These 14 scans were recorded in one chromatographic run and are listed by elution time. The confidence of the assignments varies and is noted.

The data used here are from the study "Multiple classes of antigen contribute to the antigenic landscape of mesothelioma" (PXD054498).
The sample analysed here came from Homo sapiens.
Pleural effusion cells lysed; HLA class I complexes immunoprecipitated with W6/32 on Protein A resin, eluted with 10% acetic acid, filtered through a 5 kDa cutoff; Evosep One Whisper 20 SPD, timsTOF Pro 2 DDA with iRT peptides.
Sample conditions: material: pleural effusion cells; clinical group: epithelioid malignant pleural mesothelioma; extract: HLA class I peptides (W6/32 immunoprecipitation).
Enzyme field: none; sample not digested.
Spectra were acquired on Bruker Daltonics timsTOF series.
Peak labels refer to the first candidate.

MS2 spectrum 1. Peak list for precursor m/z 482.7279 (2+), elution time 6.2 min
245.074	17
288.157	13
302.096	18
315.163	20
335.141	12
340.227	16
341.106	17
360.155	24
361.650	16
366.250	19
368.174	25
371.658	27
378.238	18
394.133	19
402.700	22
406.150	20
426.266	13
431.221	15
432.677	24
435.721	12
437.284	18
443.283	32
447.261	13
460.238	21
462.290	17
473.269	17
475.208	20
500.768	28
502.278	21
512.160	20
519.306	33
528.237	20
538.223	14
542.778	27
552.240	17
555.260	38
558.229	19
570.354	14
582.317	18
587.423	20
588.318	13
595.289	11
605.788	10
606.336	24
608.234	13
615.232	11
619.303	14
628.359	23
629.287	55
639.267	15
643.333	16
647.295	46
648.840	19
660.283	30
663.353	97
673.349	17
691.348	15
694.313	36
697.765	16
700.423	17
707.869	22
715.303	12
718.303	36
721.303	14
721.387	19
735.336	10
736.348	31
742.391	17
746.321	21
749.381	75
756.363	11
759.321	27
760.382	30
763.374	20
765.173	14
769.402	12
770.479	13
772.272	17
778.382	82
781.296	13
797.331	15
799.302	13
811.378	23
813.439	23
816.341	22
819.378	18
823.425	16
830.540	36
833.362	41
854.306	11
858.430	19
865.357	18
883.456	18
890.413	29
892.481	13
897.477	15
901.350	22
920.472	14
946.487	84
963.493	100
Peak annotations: {"462.29": "y4", "519.31": "y5 +G", "606.34": "y6 +S", "663.35": "y7 +G", "778.38": "y8 +D", "302.10": "b3 +GED", "833.36": "b9", "502.28": "y5-NH3", "588.32": "y6-H2O", "760.38": "y8-H2O", "890.41": "y9-NH3", "341.11": "b4-H2O", "715.30": "b8-NH3", "816.34": "b9-NH3"}
Best candidate: GEDGSGKTTL 0.95
Error: -10.0 ppm | Matched intensity: 19% | Neutral mass: 963.441 Da

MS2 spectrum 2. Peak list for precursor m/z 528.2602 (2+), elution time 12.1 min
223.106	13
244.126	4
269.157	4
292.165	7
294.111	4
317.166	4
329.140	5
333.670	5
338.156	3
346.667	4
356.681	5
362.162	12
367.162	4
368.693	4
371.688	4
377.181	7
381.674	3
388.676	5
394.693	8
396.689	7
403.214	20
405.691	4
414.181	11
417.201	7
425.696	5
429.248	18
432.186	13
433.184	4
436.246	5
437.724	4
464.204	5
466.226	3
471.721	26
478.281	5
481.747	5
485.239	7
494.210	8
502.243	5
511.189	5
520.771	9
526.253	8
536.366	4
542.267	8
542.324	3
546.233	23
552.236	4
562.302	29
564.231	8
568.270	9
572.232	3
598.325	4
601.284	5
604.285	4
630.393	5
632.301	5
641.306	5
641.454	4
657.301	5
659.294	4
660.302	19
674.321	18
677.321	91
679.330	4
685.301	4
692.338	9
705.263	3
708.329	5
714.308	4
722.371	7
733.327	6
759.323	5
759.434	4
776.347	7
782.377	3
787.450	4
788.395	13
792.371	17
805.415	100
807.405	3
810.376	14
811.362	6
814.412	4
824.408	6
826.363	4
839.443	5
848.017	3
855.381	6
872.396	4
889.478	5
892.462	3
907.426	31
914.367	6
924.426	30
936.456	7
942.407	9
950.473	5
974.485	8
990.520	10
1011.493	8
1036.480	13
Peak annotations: {"417.20": "y4", "564.23": "y5 +M(ox)", "677.32": "y6 +I", "805.42": "y7 +K", "403.21": "y7^2", "892.46": "y8 +S", "377.18": "b6^2", "810.38": "b7 +G", "405.69": "b7^2", "924.43": "b8 +N", "660.30": "y6-NH3", "788.40": "y7-NH3", "394.69": "y7-NH3^2", "437.72": "y8-H2O^2", "362.16": "b3-NH3", "792.37": "b7-H2O", "396.69": "b7-H2O^2", "223.11": "a2", "782.38": "a7", "432.19": "IM(ox)NG internal", "433.18": "IM(ox)NG internal+i"}
Best candidate: YSKIM(ox)NGNL 0.75; alternatively YSIKTEDSL 0.20
The fragments do not clearly separate these candidates.
Neutral mass: 1054.506 Da

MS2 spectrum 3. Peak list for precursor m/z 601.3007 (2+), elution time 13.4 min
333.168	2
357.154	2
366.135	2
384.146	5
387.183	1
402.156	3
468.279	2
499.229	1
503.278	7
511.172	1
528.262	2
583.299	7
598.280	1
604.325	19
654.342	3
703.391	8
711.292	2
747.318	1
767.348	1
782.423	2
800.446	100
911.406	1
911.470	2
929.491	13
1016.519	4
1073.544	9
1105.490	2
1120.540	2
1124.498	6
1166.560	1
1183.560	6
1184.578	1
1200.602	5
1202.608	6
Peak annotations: none made
Best candidate: no peptide assigned
Neutral mass: 1200.587 Da

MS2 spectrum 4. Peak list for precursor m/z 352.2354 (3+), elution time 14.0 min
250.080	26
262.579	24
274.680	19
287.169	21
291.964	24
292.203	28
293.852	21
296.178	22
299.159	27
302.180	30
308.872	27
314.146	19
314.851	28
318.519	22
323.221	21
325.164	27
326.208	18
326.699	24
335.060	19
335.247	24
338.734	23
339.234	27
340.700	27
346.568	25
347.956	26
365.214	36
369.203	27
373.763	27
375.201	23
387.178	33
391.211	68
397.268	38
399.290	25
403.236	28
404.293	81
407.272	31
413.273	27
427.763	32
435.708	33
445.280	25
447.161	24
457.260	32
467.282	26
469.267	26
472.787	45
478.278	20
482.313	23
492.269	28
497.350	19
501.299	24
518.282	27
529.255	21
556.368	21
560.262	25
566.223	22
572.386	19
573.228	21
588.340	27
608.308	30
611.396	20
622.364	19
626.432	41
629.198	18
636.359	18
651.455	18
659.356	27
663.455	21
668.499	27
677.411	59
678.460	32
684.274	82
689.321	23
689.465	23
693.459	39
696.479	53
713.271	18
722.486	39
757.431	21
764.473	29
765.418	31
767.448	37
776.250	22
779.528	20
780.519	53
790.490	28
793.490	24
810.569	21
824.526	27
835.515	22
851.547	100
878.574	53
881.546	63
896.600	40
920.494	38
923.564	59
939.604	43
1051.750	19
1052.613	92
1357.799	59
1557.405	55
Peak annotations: none made
Best candidate: unassigned
Neutral mass: 1053.684 Da

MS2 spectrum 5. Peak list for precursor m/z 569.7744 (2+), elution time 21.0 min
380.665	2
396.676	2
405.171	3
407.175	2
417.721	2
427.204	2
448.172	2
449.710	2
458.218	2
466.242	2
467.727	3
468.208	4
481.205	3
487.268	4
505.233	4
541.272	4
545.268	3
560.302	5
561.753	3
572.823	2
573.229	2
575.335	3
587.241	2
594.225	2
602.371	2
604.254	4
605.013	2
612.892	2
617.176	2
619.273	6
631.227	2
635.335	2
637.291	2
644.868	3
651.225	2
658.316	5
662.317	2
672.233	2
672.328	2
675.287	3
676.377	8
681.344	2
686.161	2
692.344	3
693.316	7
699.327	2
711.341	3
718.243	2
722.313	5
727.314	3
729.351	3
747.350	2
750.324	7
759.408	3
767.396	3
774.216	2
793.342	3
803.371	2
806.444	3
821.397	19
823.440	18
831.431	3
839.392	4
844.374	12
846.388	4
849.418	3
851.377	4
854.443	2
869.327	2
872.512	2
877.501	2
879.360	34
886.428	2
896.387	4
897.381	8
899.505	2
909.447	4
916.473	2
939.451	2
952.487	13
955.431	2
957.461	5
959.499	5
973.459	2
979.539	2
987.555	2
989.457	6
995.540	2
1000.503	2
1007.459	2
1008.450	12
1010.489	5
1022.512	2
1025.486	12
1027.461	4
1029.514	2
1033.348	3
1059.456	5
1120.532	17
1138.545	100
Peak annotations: {"676.38": "y5", "823.44": "y6 +F", "952.49": "y7 +E", "541.27": "y8^2 +E", "619.27": "b5", "750.32": "b6 +M", "879.36": "b7 +E", "1007.46": "b8 +K", "989.46": "b8-H2O", "851.38": "a7", "1138.55": "precursor"}
Best candidate: GEEFRMEKL 0.98
Error: -12.8 ppm | Matched intensity: 40% | Neutral mass: 1137.534 Da

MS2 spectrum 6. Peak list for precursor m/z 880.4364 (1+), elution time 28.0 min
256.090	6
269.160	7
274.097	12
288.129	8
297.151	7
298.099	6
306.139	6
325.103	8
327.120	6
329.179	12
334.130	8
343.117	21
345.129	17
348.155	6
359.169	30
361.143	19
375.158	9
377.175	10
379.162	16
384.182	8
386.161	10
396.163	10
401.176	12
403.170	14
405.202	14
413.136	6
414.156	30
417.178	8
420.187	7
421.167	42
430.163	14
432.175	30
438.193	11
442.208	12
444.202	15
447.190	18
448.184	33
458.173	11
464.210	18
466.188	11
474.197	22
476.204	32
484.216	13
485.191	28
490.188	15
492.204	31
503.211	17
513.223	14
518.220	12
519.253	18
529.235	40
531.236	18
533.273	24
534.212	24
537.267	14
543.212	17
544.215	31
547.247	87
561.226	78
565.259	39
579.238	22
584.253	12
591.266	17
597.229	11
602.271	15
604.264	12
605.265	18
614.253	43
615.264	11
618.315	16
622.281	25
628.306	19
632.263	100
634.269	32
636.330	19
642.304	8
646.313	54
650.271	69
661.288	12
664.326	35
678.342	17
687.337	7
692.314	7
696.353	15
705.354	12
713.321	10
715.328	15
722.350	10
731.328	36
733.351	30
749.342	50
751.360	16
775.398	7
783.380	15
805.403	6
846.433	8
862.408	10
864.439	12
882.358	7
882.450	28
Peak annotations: {"733.35": "y8", "306.14": "b3 +FAS", "421.17": "b4 +D", "492.20": "b5 +A", "579.24": "b6 +S", "650.27": "b7 +A", "749.34": "b8 +V", "403.17": "b4-H2O", "474.20": "b5-H2O", "561.23": "b6-H2O", "632.26": "b7-H2O", "731.33": "b8-H2O", "464.21": "a5", "622.28": "a7", "862.41": "precursor-H2O", "256.09": "ASD-H2O internal", "274.10": "ASD internal", "329.18": "ASAV internal"}
Best candidate: FASDASAVI 0.95
Error: -5.3 ppm | Matched intensity: 29% | Neutral mass: 879.429 Da

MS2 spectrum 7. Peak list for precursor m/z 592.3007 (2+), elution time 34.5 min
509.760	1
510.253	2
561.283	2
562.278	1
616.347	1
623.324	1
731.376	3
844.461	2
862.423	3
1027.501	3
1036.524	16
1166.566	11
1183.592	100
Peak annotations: {"623.32": "y5", "1027.50": "y8 +QFE", "561.28": "b4", "731.38": "b6 +GL", "862.42": "b7 +M", "509.76": "b8^2 +R", "1183.59": "precursor", "562.28": "b4+i"}
Best candidate: RQFEGLMRF 0.90
Error: -8.4 ppm | Matched intensity: 78% | Neutral mass: 1182.587 Da

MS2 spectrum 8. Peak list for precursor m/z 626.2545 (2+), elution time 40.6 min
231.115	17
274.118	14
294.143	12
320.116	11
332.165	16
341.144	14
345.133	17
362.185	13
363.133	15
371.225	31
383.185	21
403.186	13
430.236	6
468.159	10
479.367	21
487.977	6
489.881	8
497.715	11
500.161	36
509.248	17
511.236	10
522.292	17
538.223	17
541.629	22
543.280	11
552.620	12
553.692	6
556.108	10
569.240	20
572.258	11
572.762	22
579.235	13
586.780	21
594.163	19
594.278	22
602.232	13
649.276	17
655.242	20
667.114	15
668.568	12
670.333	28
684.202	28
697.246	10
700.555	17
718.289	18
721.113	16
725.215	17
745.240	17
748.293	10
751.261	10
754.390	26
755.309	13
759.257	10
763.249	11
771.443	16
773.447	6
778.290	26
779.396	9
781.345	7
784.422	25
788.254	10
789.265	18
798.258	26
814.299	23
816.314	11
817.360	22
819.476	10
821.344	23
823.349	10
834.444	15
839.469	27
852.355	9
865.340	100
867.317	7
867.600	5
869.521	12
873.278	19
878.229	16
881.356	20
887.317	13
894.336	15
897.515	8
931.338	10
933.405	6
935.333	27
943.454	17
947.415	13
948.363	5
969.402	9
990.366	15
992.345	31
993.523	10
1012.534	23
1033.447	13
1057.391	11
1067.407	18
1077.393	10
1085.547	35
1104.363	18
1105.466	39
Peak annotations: none made
Best candidate: unassigned
Neutral mass: 1250.494 Da

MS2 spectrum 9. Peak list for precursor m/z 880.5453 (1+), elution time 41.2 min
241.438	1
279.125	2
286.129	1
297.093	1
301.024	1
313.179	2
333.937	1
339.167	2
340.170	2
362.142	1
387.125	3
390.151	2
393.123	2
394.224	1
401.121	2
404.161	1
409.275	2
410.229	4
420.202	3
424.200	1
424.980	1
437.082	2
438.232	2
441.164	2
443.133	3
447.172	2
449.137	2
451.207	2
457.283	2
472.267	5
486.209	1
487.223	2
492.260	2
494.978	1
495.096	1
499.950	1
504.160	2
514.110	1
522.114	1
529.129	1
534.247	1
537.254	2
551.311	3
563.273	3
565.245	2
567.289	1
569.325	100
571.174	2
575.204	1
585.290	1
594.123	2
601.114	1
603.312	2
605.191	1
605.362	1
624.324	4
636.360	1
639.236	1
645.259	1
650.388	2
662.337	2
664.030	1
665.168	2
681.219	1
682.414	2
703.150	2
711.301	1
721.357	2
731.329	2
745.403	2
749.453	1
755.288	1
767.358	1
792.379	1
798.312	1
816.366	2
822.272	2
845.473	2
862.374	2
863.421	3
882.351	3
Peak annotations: {"472.27": "y5", "569.33": "y6 +P", "682.41": "y7 +I", "409.28": "b4", "650.39": "b7 +PGS", "749.45": "b8 +V", "551.31": "y6-H2O", "339.17": "PPGS internal", "438.23": "PPGSV internal"}
Best candidate: VVIPPGSVL 0.90
Error: -5.6 ppm | Matched intensity: 50% | Neutral mass: 879.538 Da

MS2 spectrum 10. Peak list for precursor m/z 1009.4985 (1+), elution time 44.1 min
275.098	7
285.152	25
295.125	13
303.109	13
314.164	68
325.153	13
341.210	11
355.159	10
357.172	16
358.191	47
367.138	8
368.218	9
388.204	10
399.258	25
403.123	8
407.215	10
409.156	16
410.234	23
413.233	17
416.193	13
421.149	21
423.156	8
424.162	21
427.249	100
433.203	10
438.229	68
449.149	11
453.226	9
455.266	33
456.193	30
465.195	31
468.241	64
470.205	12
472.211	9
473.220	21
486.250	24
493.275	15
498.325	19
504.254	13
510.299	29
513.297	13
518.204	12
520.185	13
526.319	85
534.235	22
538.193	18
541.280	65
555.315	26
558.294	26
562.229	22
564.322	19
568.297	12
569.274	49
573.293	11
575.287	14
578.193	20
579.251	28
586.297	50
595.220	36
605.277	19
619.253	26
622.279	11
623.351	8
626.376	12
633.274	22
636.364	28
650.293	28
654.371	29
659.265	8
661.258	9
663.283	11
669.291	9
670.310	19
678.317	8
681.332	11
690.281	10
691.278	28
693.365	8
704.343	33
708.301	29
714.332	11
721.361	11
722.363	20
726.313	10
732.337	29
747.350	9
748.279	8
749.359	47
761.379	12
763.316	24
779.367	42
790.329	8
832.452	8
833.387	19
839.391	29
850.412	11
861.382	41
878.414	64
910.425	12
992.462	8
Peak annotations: {"669.29": "y5", "726.31": "y6 +G", "839.39": "y7 +L", "910.43": "y8 +A", "341.21": "b4", "455.27": "b5 +N", "586.30": "b6 +M", "749.36": "b7 +Y", "878.41": "b8 +E", "708.30": "y6-H2O", "438.23": "b5-NH3", "568.30": "b6-H2O", "569.27": "b6-NH3", "732.34": "b7-NH3", "861.38": "b8-NH3", "721.36": "a7", "850.41": "a8", "992.46": "precursor-NH3", "285.15": "LGN internal", "303.11": "GNM internal", "409.16": "NMY internal", "416.19": "LGNM internal", "538.19": "NMYE internal"}
Best candidate: VALGNMYEL 0.98
Error: -3.8 ppm | Matched intensity: 27% | Neutral mass: 1008.491 Da

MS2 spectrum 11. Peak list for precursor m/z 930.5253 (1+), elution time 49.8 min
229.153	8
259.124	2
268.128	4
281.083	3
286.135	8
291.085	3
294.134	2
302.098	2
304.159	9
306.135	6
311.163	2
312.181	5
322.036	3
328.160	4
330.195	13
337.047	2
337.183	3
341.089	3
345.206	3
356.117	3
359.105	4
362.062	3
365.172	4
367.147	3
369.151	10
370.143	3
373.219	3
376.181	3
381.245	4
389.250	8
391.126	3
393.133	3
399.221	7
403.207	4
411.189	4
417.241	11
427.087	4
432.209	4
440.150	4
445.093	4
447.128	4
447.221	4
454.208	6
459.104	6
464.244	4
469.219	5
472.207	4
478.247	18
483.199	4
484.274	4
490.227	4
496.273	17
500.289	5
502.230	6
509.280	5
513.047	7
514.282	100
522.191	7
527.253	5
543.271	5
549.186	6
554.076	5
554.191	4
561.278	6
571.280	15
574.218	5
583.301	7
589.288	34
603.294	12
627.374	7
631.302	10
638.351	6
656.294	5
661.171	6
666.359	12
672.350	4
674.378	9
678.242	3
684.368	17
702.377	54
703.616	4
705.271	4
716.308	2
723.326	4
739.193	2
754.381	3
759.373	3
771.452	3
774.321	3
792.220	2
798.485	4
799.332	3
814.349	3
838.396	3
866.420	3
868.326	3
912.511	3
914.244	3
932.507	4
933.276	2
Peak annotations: {"229.15": "y2 +PL", "330.20": "y3 +T", "627.37": "y6 +IPS", "304.16": "b3 +FGV", "417.24": "b4 +I", "514.28": "b5 +P", "702.38": "b7 +ST", "312.18": "y3-H2O", "399.22": "y4-H2O", "496.27": "b5-H2O", "583.30": "b6-H2O", "684.37": "b7-H2O", "389.25": "a4", "674.38": "a7", "912.51": "precursor-H2O", "268.13": "PST-H2O internal", "286.14": "PST internal"}
Best candidate: FGVIPSTPL 0.95
Error: -4.5 ppm | Matched intensity: 41% | Neutral mass: 929.518 Da

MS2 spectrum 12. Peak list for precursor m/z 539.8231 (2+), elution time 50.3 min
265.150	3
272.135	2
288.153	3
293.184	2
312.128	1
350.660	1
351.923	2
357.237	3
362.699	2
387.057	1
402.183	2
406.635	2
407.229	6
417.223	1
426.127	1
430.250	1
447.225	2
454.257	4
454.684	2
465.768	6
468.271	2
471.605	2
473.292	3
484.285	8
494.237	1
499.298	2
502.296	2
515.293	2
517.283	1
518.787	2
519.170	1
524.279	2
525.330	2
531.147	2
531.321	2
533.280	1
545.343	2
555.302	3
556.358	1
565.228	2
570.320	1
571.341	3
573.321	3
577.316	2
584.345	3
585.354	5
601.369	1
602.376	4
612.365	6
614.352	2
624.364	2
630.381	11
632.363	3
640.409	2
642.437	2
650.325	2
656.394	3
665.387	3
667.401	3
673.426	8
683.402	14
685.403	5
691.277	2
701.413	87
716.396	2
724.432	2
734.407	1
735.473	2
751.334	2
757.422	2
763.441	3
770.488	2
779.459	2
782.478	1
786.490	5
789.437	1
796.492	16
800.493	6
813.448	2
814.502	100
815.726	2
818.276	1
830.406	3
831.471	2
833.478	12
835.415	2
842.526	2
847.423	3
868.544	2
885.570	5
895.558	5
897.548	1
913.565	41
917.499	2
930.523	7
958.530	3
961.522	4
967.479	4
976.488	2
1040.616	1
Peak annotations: {"265.15": "y2 +VF", "430.25": "b4", "517.28": "b5 +S", "630.38": "b6 +L", "701.41": "b7 +A", "814.50": "b8 +L", "913.57": "b9 +V", "831.47": "y8-H2O", "499.30": "b5-H2O", "612.37": "b6-H2O", "683.40": "b7-H2O", "796.49": "b8-H2O", "895.56": "b9-H2O", "602.38": "a6", "673.43": "a7", "786.49": "a8", "885.57": "a9", "531.32": "precursor-NH3^2", "288.15": "LSS internal"}
Best candidate: KTLSSLALVF 0.85
Error: -10.9 ppm | Matched intensity: 61% | Neutral mass: 1077.632 Da

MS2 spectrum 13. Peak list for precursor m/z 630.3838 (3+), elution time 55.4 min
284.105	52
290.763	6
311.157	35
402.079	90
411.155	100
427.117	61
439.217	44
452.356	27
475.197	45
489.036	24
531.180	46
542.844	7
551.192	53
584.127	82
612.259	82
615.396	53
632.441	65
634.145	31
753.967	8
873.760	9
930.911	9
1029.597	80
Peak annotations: none made
Best candidate: no confident match
Neutral mass: 1888.130 Da

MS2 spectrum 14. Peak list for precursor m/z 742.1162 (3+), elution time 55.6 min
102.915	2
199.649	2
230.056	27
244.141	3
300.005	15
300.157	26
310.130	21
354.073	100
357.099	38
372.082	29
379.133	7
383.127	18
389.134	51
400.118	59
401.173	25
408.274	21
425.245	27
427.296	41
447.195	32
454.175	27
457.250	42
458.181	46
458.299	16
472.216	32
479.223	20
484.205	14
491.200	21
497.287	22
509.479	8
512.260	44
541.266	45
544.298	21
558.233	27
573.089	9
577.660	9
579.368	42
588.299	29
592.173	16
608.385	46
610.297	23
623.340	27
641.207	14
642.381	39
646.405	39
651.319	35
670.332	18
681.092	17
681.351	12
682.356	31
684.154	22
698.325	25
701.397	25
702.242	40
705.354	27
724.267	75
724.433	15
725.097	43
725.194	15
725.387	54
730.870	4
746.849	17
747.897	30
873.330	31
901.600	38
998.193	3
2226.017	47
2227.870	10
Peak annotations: none made
Best candidate: unassigned
Neutral mass: 2223.327 Da